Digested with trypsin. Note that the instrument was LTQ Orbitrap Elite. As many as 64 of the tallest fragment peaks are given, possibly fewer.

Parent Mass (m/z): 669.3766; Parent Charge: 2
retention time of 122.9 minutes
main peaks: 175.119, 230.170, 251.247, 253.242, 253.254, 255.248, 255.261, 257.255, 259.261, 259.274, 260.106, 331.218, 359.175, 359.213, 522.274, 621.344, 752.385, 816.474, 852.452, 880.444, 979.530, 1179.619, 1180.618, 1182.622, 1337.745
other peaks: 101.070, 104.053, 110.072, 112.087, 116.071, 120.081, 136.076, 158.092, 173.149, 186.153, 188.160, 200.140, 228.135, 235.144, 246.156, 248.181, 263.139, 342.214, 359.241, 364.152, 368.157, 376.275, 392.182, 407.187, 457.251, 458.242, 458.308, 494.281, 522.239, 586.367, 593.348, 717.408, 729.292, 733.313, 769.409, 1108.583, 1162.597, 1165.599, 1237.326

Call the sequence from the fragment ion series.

The precursor sits at m/z 669.3766 with charge 2+, so the neutral mass is 1336.739 Da.

y ions in order from the C-terminus, measured from water plus a proton (19.018):
y1 175.119: +156.101 = R
y2 246.156: +71.037 = A
y3 359.241: +113.085 = L/I
y4 458.308: +99.067 = V
y5 586.367: +128.059 = Q
y6 717.408: +131.041 = M
y7 816.474: +99.066 = V
The gap from the last y ion to the whole peptide (MH+) is 521.27, which corresponds to tentatively E + Y, after taking off the terminal +229.16, order unknown

b series, read from the N-terminus, starting from a proton (1.007):
b1 359.213: +358.206 = E with the terminal +229.16
b2 522.274: +163.061 = Y
b3 621.344: +99.070 = V
b4 752.385: +131.041 = M
b5 880.444: +128.059 = Q

Matched to [TMT6plex]-EYVMQVLAR, 1336.738 Da calc. Caveat: nothing in these steps tells L from I.

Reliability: 0.99
Ion assignments: b3 = 621.344; whole tag = 230.170; y1 = 175.119; b4 = 752.385; b5 = 880.444; b2 = 522.274; b1 = 359.213; int(VMQ) = 359.175; a1 = 331.218; prec = 1337.745; a5 = 852.452; y7 = 816.474; y1-NH3 = 158.092; y6 = 717.408; a3 = 593.348; imm. Y = 136.076; y2 = 246.156; imm. M = 104.053; imm. Q = 101.070; a2 = 494.281; int(YVMQ) = 522.239; y4 = 458.308; y5 = 586.367; y3-NH3 = 342.214; y3 = 359.241; imm. R-NH3 = 112.087; int(VMQV) = 458.242